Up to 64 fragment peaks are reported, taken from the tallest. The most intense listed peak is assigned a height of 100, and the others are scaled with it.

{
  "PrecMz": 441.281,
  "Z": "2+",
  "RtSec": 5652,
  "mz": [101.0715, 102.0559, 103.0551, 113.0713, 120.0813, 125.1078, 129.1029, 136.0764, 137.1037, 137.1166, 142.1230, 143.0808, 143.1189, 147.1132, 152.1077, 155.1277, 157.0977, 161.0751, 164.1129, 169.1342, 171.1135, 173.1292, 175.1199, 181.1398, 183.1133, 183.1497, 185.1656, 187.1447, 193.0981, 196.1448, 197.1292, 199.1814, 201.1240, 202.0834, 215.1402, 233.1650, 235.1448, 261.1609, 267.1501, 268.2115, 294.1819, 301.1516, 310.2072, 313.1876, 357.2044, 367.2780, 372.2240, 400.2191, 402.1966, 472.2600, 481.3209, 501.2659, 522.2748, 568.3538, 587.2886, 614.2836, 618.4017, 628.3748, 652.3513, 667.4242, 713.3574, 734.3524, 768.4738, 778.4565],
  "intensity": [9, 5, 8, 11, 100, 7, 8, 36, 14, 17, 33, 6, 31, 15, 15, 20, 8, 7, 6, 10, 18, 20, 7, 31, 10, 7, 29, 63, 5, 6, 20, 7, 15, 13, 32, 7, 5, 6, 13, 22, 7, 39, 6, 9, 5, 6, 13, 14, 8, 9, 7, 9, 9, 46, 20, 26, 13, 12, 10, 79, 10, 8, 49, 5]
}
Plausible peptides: {"LTVSNVLK(+8.01)": "99%"}
Chemical formula: C33[13C]6H72N8[15N]2O12; Theoretical neutral mass: 880.5473 Da; Backbone bonds with an ion: 7 of 7; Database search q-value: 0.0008; Protein: Transferrin receptor protein 1 (TFRC, P02786); Location: 375-382
Assigned peaks: 155.1277 [y1+ +K(+8.01)]; 268.2115 [y2+ +L]; 367.2780 [y3+ +V]; 481.3209 [y4+ +N]; 568.3538 [y5+ +S]; 667.4242 [y6+ +V]; 768.4738 [y7+ +T]; 215.1402 [b2+ +LT]; 137.1166 [y1-H2O+]; 197.1292 [b2-H2O+]; 187.1447 [a2+]; 301.1516 [int. VSN]; 400.2191 [int. VSNV]; 402.1966 [int. TVSN]

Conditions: The sample under study is from Homo sapiens. Conditions of this sample: strain: MKN-74; material: cells; health: stomach cancer; fraction: fraction 7. The digestion used trypsin. The instrument was Q Exactive, and the fragmentation method was HCD.